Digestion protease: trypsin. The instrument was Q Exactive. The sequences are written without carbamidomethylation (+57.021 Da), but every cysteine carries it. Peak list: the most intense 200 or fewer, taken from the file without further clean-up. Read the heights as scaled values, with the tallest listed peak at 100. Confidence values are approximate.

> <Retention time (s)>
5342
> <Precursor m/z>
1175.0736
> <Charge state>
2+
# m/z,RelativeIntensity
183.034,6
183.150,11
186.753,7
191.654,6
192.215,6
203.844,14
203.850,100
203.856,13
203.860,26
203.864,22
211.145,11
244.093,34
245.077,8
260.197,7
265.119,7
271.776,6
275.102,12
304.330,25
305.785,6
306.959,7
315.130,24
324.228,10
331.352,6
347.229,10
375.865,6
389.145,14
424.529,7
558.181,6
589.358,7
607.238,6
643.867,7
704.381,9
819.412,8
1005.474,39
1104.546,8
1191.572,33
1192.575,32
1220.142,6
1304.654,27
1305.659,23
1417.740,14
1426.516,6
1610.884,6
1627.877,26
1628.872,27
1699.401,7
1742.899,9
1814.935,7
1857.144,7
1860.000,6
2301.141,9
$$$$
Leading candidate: EYNEADPIILSVGEDDELSIK (confidence 0.99)
Precursor error: +2.4 ppm
Cleavages seen: 12 of 20
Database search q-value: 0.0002
Measured neutral mass: 2348.133 Da
Stretches of unproven order: E1-A5, P7-I8, G13-E14, E17-L18, I20-K21
Interpreted peaks: y2 (260.197) | a2 (265.119) | b2-H2O (275.102) | NEA internal (315.130) | PII internal (324.228) | y3 (347.229) | b3-H2O (389.145) | y5 (589.358) | b5 (607.238) | y6 (704.381) | y7 (819.412) | y9 (1005.474) | y10 (1104.546) | y11 (1191.572) | y11 13C (1192.575) | y12 (1304.654) | y12 13C (1305.659) | y13 (1417.740) | y15 (1627.877) | y15 13C (1628.872) | y16 (1742.899)